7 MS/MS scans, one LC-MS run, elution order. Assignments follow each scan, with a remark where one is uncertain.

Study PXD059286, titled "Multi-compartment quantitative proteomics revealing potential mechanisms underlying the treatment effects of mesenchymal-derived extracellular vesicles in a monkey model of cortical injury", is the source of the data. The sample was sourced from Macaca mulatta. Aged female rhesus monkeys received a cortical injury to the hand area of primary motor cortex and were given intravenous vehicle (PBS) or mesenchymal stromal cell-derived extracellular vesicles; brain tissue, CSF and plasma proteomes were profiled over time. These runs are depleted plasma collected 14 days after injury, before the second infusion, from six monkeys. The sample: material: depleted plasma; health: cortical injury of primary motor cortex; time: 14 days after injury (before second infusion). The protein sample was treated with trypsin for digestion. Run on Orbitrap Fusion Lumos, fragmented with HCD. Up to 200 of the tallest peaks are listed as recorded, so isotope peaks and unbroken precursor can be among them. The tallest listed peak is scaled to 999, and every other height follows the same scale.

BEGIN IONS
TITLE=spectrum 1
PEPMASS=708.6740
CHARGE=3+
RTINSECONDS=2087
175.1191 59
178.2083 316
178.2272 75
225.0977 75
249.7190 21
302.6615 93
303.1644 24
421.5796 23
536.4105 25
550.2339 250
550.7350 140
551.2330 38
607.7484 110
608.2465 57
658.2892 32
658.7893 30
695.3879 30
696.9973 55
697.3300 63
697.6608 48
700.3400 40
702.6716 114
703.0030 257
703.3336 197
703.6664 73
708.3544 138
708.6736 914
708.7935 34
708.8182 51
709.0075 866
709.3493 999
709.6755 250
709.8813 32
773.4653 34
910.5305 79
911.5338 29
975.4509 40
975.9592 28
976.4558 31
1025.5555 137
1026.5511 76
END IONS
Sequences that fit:
1. QYRLIVHN(+0.98)GYC(+57.02)DGRSER [fairly confident]
Chemical formula: C89H138N30O29S; Cleavages seen: 5 of 16; Order not shown by the fragments: Q1-V6, G9-D12, G13-E16
Fragment assignments: 175.1191 is y1 | 302.6615 is y5^2 | 550.2339 is y9^2 | 607.7484 is y10^2 | 773.4653 is b6 | 910.5305 is b7 | 1025.5555 is b8 | 975.4509 is b16^2 | 702.6716 is prec-H2O^3 | 703.0030 is prec-NH3^3 | 708.6736 is prec^3 | 303.1644 is y5^2 M+1 | 550.7350 is y9^2 M+1 | 551.2330 is y9^2 M+2 | 608.2465 is y10^2 M+1 | 703.3336 is prec-NH3^3 M+1 | 703.6664 is prec-NH3^3 M+2 | 709.0075 is prec^3 M+1 | 911.5338 is b7 M+1 | 975.9592 is b16^2 M+1 | 976.4558 is b16^2 M+2 | 1026.5511 is b8 M+1

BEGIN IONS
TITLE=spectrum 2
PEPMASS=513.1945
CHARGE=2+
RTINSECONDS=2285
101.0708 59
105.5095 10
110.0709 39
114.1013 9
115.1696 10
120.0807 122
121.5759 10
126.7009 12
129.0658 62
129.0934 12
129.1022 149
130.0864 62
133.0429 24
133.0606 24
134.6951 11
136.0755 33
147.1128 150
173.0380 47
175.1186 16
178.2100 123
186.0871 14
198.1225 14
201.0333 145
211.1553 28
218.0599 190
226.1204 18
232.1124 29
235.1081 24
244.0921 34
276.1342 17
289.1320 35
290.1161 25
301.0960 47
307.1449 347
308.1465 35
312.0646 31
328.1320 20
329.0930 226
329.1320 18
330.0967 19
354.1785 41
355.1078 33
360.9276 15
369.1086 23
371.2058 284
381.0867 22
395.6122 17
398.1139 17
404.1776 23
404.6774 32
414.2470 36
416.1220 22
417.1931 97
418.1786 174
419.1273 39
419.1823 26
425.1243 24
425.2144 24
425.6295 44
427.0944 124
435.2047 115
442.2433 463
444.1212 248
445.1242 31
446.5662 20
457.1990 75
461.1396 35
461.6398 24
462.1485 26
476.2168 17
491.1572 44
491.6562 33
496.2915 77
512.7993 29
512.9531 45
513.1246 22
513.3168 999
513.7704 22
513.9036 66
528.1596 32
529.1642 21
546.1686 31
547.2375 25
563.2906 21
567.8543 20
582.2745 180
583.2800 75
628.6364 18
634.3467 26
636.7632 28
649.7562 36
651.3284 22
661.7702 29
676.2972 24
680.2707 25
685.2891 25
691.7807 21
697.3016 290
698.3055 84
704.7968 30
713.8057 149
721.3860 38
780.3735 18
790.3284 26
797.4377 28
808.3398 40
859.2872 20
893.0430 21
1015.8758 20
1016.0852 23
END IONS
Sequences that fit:
1. C(+57.02)GQ(-17.03)DFQC(+57.02)K [leaning]
Fragment assignments: 147.1128 is y1 | 307.1449 is y2 | 435.2047 is y3 | 582.2745 is y4 | 697.3016 is y5 | 808.3398 is y6 | 218.0599 is b2 | 329.0930 is b3 | 444.1212 is b4 | 129.1022 is y1-H2O | 130.0864 is y1-NH3 | 289.1320 is y2-H2O | 290.1161 is y2-NH3 | 417.1931 is y3-H2O | 418.1786 is y3-NH3 | 680.2707 is y5-NH3 | 790.3284 is y6-H2O | 312.0646 is b3-NH3 | 427.0944 is b4-NH3 | 133.0429 is a1 | 301.0960 is a3 | 276.1342 is int. FQ | 101.0708 is immonium Q | 120.0807 is immonium F | 308.1465 is y2 M+1 | 330.0967 is b3 M+1 | 419.1823 is y3-NH3 M+1 | 445.1242 is b4 M+1 | 583.2800 is y4 M+1 | 698.3055 is y5 M+1

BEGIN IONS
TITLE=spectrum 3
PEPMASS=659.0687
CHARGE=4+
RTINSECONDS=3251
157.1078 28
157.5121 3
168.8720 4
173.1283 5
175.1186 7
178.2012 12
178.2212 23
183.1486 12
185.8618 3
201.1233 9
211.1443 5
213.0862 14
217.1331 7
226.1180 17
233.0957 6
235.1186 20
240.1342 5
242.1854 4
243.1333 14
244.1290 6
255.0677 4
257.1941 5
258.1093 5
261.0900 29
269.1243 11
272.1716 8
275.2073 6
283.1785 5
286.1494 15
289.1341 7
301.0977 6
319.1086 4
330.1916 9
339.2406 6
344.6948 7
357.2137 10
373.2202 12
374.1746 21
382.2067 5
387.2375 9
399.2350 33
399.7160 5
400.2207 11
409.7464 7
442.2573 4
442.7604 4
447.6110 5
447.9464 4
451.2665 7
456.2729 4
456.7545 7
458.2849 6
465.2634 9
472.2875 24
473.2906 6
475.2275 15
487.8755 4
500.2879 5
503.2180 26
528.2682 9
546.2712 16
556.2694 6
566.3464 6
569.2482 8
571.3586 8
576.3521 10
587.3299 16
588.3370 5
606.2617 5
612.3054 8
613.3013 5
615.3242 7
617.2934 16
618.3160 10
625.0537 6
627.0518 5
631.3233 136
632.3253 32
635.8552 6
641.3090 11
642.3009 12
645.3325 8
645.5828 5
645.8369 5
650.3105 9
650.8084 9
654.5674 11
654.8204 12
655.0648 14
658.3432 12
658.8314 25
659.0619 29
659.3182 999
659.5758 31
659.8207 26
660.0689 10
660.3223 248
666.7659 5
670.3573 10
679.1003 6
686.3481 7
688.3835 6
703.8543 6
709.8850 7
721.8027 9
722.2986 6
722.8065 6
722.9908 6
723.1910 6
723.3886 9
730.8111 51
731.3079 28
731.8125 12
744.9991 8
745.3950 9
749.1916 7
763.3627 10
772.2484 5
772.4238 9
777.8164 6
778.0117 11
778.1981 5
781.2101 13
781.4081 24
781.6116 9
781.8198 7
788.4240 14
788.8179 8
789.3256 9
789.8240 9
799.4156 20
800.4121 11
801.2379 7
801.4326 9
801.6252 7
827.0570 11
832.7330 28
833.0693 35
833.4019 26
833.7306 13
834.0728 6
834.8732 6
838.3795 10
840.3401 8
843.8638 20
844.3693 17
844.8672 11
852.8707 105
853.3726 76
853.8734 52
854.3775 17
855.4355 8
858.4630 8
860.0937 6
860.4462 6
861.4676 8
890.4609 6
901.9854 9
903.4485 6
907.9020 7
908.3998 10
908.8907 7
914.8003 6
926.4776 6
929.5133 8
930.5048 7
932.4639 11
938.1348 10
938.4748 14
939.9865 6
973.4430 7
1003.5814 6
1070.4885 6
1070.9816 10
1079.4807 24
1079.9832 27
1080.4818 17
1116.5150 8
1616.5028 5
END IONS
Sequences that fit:
1. HPLKPDIQPFPQSASESC(+57.02)PGKFK with a calcium ion in place of two protons (+37.947 Da) (unlocalised) [tentative]
Fragment assignments: 576.3521 is y5 | 730.8111 is y13^2 | 852.8707 is y15^2 | 973.4430 is y17^2 | 1079.4807 is y19^2 | 832.7330 is y22^3 | 235.1186 is b2 | 688.3835 is b6 | 344.6948 is b6^2 | 929.5133 is b8 | 465.2634 is b8^2 | 587.3299 is b10^2 | 635.8552 is b11^2 | 721.8027 is y13-H2O^2 | 843.8638 is y15-H2O^2 | 907.9020 is y16-H2O^2 | 330.1916 is b3-H2O | 458.2849 is b4-H2O | 456.7545 is b8-NH3^2 | 654.5674 is prec-H2O^4 | 283.1785 is int. PGK | 339.2406 is int. PLK | 654.8204 is prec-H2O^4 M+1 | 722.2986 is y13-H2O^2 M+1 | 722.8065 is y13-H2O^2 M+2 | 731.3079 is y13^2 M+1 | 731.8125 is y13^2 M+2 | 833.0693 is y22^3 M+1 | 833.4019 is y22^3 M+2 | 833.7306 is y22^3 M+3 | 844.3693 is y15-H2O^2 M+1 | 844.8672 is y15-H2O^2 M+2 | 853.3726 is y15^2 M+1 | 853.8734 is y15^2 M+2 | 854.3775 is y15^2 M+3 | 908.3998 is y16-H2O^2 M+1 | 1079.9832 is y19^2 M+1 | 1080.4818 is y19^2 M+2

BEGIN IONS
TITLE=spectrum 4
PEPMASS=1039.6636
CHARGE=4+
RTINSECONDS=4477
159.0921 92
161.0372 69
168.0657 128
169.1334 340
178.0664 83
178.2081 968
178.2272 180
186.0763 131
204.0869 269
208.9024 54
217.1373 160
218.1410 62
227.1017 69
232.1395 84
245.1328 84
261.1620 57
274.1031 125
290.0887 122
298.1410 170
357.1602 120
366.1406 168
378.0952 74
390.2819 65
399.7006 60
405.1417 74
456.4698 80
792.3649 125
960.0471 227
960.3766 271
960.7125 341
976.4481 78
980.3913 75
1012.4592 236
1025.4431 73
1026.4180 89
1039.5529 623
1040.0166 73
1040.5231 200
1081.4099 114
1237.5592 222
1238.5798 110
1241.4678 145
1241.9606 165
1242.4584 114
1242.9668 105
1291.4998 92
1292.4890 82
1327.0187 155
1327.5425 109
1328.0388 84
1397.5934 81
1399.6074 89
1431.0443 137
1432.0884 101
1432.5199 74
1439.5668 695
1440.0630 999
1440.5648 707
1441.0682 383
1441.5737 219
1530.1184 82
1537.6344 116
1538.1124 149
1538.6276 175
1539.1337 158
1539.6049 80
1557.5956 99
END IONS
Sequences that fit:
1. LMSGEWGC(+57.02)C(+57.02)PVPEAVC(+57.02)C(+57.02)SDHQHC(+57.02)C(+57.02)PQGYTC(+57.02)VAEGR isolated at M+1 [fairly confident]
Chemical formula: C167H252N52O57S8; Cleavages seen: 11 of 34; Order not shown by the fragments: L1-M2, S3-C9, P10-V11, P12-V15, C16-D19, H20-H22, P25-Q26, G27-Y28, T29-E33, G34-R35
Fragment assignments: 232.1395 is y2 | 792.3649 is y7 | 1012.4592 is y9 | 1237.5592 is y11 | 1397.5934 is y12 | 1557.5956 is y13 | 980.3913 is y16^2 | 1241.4678 is y20^2 | 1439.5668 is y24^2 | 960.0471 is y24^3 | 1537.6344 is y26^2 | 245.1328 is b2 | 1081.4099 is b9 | 1539.6049 is y13-H2O | 1431.0443 is y24-NH3^2 | 217.1373 is a2 | 274.1031 is int. SGE | 298.1410 is int. PEA | 357.1602 is int. C(+57.02)PV | 405.1417 is int. MSGE | 159.0921 is immonium W | 218.1410 is a2 M+1 | 960.3766 is y24^3 M+1 | 960.7125 is y24^3 M+2 | 1241.9606 is y20^2 M+1 | 1242.4584 is y20^2 M+2 | 1242.9668 is y20^2 M+3 | 1440.0630 is y24^2 M+1 | 1440.5648 is y24^2 M+2 | 1441.0682 is y24^2 M+3

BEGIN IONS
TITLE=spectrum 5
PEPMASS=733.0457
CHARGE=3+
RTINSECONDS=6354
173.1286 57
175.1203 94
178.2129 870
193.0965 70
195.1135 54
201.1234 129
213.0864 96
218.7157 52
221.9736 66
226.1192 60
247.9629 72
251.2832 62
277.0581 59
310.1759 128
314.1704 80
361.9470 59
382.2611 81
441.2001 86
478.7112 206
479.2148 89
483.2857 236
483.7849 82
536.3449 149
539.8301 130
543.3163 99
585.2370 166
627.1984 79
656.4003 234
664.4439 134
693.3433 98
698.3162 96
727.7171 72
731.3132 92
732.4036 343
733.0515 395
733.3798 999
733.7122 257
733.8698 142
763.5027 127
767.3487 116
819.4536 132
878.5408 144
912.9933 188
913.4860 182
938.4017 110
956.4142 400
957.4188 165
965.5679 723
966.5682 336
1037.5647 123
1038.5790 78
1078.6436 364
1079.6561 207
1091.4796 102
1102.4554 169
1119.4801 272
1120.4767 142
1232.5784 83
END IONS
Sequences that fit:
1. C(+39.99)TKPDLSNGYISDVKLLYK [leaning]
Fragment assignments: 310.1759 is y2 | 536.3449 is y4 | 664.4439 is y5 | 763.5027 is y6 | 382.2611 is y6^2 | 878.5408 is y7 | 965.5679 is y8 | 483.2857 is y8^2 | 1078.6436 is y9 | 539.8301 is y9^2 | 912.9933 is y16^2 | 585.2370 is b5 | 698.3162 is b6 | 956.4142 is b9 | 478.7112 is b9^2 | 1119.4801 is b10 | 1232.5784 is b11 | 767.3487 is b14^2 | 441.2001 is b8-H2O^2 | 938.4017 is b9-H2O | 1102.4554 is b10-NH3 | 1091.4796 is a10 | 173.1286 is int. LS-CO | 201.1234 is int. LS | 213.0864 is int. PD | 479.2148 is int. YISD | 483.7849 is y8^2 M+1 | 957.4188 is b9 M+1 | 966.5682 is y8 M+1 | 1079.6561 is y9 M+1 | 1120.4767 is b10 M+1

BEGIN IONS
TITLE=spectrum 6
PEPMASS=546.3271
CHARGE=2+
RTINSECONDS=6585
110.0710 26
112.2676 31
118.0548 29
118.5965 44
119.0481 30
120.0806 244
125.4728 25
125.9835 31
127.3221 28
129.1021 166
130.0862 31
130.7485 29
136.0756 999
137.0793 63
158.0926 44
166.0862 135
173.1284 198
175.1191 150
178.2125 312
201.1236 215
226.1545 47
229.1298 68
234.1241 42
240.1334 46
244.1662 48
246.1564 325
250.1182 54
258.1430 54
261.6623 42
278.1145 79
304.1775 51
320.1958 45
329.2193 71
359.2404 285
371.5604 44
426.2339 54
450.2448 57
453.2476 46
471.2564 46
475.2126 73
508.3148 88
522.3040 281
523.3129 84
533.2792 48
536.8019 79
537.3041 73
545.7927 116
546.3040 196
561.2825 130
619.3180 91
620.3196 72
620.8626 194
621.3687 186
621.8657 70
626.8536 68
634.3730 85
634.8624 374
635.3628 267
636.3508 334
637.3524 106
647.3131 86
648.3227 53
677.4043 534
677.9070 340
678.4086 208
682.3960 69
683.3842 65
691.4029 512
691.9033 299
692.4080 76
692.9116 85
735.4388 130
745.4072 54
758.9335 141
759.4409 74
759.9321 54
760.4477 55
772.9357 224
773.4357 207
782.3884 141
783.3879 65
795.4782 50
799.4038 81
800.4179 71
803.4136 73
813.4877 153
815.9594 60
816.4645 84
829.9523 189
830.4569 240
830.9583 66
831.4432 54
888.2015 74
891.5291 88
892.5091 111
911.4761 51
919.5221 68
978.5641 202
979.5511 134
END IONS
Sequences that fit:
1. ISGVNIKTLF [confident]
Chemical formula: C51H86N12O14; Cleavages seen: 8 of 9; Protein match: Complement factor H related 5 (CFHR2, F7AIJ9); Order not shown by the fragments: K7-T8
Fragment assignments: 166.0862 is y1 | 508.3148 is y4 | 735.4388 is y6 | 891.5291 is y8 | 978.5641 is y9 | 201.1236 is b2 | 258.1430 is b3 | 471.2564 is b5 | 813.4877 is b8 | 240.1334 is b3-H2O | 453.2476 is b5-H2O | 795.4782 is b8-H2O | 173.1284 is a2 | 120.0806 is immonium F

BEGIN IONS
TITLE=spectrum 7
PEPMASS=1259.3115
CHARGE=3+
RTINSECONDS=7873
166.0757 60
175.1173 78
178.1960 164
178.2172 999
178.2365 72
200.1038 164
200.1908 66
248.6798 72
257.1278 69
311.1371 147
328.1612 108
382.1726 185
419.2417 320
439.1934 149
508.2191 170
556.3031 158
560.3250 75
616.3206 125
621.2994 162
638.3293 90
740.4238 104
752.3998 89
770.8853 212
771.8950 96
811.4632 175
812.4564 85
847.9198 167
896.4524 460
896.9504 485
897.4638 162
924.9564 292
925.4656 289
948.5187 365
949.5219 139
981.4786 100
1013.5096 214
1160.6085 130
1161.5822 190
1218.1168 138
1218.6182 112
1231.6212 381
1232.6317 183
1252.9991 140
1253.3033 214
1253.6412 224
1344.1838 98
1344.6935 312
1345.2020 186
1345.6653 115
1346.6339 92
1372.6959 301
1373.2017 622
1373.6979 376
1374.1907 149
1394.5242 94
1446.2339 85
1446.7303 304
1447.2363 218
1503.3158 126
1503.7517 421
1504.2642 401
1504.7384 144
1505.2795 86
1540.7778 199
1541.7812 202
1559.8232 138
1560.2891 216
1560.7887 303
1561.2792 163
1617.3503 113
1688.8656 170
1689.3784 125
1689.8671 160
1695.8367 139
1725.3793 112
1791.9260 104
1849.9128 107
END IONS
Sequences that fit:
1. QAGAAGSLLNFGPGVLSSGQLGPPGPPN(+0.98)APDHAALHPFR isolated at M+2 [fairly confident]
Chemical formula: C169H257N49O50; Cleavages seen: 20 of 38; Protein match: Inter-alpha-trypsin inhibitor heavy chain 4 (EGK_11564, G7ML30); Order not shown by the fragments: Q1-A2, A5-L8, L9-N10, P13-L21, P24-G25, P30-D31, A34-L35, P37-F38
Fragment assignments: 175.1173 is y1 | 419.2417 is y3 | 556.3031 is y4 | 740.4238 is y6 | 811.4632 is y7 | 948.5187 is y8 | 1160.6085 is y10 | 1231.6212 is y11 | 616.3206 is y11^2 | 1346.6339 is y12 | 1540.7778 is y14 | 770.8853 is y14^2 | 847.9198 is y16^2 | 1791.9260 is y17 | 896.4524 is y17^2 | 924.9564 is y18^2 | 1344.1838 is y27^2 | 1372.6959 is y28^2 | 1446.2339 is y29^2 | 1559.8232 is y31^2 | 200.1038 is b2 | 257.1278 is b3 | 328.1612 is b4 | 311.1371 is b4-NH3 | 382.1726 is b5-NH3 | 439.1934 is b6-NH3 | 638.3293 is b8-H2O | 752.3998 is b9-NH3 | 1013.5096 is b11-NH3 | 896.9504 is y17^2 M+1 | 925.4656 is y18^2 M+1 | 949.5219 is y8 M+1 | 1232.6317 is y11 M+1 | 1344.6935 is y27^2 M+1 | 1345.2020 is y27^2 M+2 | 1373.2017 is y28^2 M+1 | 1373.6979 is y28^2 M+2 | 1374.1907 is y28^2 M+3 | 1446.7303 is y29^2 M+1 | 1447.2363 is y29^2 M+2 | 1541.7812 is y14 M+1